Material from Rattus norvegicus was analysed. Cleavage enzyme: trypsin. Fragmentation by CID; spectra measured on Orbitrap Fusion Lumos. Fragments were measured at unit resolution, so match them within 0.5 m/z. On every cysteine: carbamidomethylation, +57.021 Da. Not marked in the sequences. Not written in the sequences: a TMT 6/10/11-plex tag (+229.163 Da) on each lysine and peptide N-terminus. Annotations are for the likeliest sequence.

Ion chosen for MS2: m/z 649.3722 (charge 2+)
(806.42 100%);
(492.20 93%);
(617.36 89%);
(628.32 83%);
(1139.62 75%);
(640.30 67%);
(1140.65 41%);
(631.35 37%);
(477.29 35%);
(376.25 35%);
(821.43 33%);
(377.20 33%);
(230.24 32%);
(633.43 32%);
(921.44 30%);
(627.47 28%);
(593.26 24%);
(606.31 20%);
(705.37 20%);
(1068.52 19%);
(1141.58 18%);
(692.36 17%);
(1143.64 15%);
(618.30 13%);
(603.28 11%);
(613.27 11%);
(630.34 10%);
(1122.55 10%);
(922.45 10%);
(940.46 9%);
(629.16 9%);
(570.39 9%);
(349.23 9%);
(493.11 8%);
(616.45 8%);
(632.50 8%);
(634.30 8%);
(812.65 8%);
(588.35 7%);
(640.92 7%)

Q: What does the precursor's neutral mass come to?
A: The calculation (m/z − 1.00728) × 2 returns 1296.730 Da.

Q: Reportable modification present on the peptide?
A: None to report.

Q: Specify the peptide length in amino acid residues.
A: Length: 7 residues.

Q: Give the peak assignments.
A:
y5: 806.42
b2: 492.20
parent-18(2+): 640.30
y2: 477.29
y1: 376.25
b5: 821.43
y6: 921.44
b3: 593.26
y3: 606.31
y4: 705.37
b4: 692.36
b6: 922.45
a1: 349.23
b2 13C: 493.11
y3-18: 588.35

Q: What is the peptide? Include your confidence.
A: FDTVETK
Assignment confidence: confident

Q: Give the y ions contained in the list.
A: y1, y2, y3, y4, y5 and y6.

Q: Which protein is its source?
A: Endoplasmic reticulum oxidoreductase 1 beta (Ero1b, A0A8I6A3H1), residues 287 to 293.